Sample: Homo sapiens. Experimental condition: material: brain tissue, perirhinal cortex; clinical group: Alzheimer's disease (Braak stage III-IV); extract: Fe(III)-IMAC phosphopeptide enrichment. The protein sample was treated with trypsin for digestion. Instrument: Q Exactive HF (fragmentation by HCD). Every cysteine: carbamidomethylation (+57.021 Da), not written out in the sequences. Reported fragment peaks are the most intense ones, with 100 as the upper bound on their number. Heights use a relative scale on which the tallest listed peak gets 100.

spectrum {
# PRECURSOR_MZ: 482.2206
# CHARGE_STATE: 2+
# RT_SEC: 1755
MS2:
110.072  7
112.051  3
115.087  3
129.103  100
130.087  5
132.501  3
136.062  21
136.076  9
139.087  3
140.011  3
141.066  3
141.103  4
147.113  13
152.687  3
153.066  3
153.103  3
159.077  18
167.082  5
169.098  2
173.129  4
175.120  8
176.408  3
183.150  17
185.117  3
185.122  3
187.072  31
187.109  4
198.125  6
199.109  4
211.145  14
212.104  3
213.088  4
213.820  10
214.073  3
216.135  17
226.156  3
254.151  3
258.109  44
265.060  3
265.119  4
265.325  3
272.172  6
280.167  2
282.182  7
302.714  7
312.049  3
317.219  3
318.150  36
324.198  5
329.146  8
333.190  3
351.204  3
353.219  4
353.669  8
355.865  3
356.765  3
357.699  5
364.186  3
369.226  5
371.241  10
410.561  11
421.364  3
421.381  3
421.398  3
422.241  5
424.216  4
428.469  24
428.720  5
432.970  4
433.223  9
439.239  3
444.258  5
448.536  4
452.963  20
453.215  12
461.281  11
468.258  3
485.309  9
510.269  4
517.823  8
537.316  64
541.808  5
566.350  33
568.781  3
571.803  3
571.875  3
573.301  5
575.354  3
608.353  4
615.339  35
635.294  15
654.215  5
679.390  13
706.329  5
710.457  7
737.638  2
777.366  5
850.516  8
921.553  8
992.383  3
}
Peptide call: EGAACKDGR
Probability correct: 0.80
Observed mass: 962.427 Da
Annotated peaks:
mz,ion
175.120,y1
635.294,y5
318.150,y5^2
706.329,y6
353.669,y6^2
777.366,y7
187.072,b2
258.109,b3
329.146,b4
159.077,a2